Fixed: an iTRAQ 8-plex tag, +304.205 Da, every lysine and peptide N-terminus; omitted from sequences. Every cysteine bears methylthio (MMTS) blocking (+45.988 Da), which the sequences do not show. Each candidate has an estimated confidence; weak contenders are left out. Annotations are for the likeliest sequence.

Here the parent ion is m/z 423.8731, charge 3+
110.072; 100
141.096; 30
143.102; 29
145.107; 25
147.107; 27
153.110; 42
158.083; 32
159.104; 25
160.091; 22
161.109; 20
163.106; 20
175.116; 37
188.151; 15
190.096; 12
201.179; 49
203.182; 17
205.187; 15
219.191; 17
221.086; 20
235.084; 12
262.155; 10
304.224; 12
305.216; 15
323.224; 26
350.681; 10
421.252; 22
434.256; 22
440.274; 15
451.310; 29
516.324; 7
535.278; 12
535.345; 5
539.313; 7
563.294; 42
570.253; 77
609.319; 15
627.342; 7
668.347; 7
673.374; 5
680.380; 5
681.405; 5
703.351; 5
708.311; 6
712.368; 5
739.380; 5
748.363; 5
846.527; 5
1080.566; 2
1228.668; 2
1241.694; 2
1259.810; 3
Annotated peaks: 110.07 = H immonium, 570.25 = y4, 563.29 = b2, 175.12 = y1, 434.26 = b1, 421.25 = y3, 350.68 = b3^2
Putative peptide: EEHCVFR, probable, 95%
PTMs: only the fixed ones
Chemical formula: C47[13C]7H84N15[15N]O15S2
Monoisotopic mass: 1268.5949 Da
Error: +2.0 ppm
Explained intensity: 32%
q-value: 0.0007
Taxon: Homo sapiens
Neutral mass: 1268.597 Da
Order not shown by the fragments: V5-F6

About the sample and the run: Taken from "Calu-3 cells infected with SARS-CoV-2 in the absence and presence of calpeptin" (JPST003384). Species: Homo sapiens. Conditions of this sample: strain: Calu-3; material: cells. Digestion was done with trypsin. Spectra from TripleTOF 5600.